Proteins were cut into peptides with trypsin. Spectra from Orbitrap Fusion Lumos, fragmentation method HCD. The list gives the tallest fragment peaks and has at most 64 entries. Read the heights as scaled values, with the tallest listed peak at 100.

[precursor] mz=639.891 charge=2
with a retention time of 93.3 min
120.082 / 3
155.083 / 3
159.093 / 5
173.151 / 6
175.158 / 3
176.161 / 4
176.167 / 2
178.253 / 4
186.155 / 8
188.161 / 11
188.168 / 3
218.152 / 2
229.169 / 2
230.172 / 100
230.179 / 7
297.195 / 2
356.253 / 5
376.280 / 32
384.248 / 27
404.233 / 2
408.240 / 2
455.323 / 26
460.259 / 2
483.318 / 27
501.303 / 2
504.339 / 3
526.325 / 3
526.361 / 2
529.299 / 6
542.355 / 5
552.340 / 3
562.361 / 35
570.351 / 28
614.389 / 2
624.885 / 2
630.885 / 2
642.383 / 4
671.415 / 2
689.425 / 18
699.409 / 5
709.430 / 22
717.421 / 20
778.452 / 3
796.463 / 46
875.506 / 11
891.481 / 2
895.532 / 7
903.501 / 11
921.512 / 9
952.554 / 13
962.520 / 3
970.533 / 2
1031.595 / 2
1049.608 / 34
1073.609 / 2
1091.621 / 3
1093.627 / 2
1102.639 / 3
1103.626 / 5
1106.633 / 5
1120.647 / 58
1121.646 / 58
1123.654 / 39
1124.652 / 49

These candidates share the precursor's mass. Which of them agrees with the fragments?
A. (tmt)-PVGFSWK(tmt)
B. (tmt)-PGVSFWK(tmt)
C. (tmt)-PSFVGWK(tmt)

B - (tmt)-PGVSFWK(tmt).

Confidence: 99%
Matched peaks:
  230.172 intact tag
  796.463 y4
  562.361 y2
  376.280 y1
  570.351 b4
  384.248 b2
  483.318 b3
  455.323 a3
  709.430 y3
  717.421 b5
  689.425 a5
  952.554 y6
  903.501 b6
  875.506 a6
  895.532 y5
  699.409 b5-H2O
  542.355 a4
  159.093 imm W
  356.253 a2
  552.340 b4-H2O
  120.082 imm F
  778.452 y4-H2O
  630.885 parent-H2O++